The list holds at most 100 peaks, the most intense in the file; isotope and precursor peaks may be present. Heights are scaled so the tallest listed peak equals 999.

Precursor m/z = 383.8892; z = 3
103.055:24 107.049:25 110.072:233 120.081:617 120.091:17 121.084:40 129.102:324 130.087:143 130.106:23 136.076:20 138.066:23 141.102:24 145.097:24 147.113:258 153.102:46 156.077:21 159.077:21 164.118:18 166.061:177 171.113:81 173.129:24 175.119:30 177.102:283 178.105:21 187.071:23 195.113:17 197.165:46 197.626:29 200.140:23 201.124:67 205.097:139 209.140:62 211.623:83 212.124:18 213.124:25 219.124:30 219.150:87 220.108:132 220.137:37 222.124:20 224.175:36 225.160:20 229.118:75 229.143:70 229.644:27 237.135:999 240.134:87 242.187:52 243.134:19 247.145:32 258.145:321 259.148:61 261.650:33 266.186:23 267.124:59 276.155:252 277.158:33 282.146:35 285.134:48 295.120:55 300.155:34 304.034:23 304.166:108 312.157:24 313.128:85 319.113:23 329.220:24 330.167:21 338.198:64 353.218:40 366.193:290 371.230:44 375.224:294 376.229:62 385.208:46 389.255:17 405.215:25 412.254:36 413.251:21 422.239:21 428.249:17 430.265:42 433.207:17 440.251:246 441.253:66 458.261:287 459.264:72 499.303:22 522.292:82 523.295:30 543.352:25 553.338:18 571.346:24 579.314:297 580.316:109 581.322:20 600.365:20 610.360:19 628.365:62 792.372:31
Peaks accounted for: 120.08 F immonium, 121.08 F immonium isotope, 129.10 y1-H2O, 130.09 y1-NH3, 130.11 y1-H2O isotope, 147.11 y1, 224.18 b2-H2O, 225.16 b2-NH3, 242.19 b2, 258.15 y2-H2O, 259.15 y2-H2O isotope, 261.65 y4++, 276.16 y2, 277.16 y2 isotope, 304.17 internal-GFV, 312.16 internal-LES-H2O, 330.17 internal-LES, 353.22 b3-H2O, 371.23 b3, 375.22 y3, 376.23 y3 isotope, 405.22 internal-SLGF, 430.27 a4, 433.21 internal-GFVE, 440.25 b4-H2O, 441.25 b4-H2O isotope, 458.26 b4, 459.26 b4 isotope, 522.29 y4, 523.30 y4 isotope, 543.35 a5, 553.34 b5-H2O, 571.35 b5, 579.31 y5, 580.32 y5 isotope, 581.32 y5 2nd isotope, 610.36 b6-H2O, 628.37 b6
Assignment: KLESLGFVEK [99%]
Modifications: none; Formula: C53H88N12O16; Monoisotopic mass: 1148.6441 Da; Precursor error: +1.4 ppm; Protein match: Valine--tRNA ligase (valS, A0AAI8QG67); Residues: 330-339; Measured neutral mass: 1148.646 Da

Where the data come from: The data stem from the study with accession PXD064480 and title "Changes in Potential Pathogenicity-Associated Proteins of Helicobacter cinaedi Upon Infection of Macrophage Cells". Sample species: Helicobacter cinaedi CCUG 18818 = ATCC BAA-847. Conditions of this sample: strain: ATCC BAA-847. The sample was digested using trypsin. Instrument of acquisition: Q Exactive HF.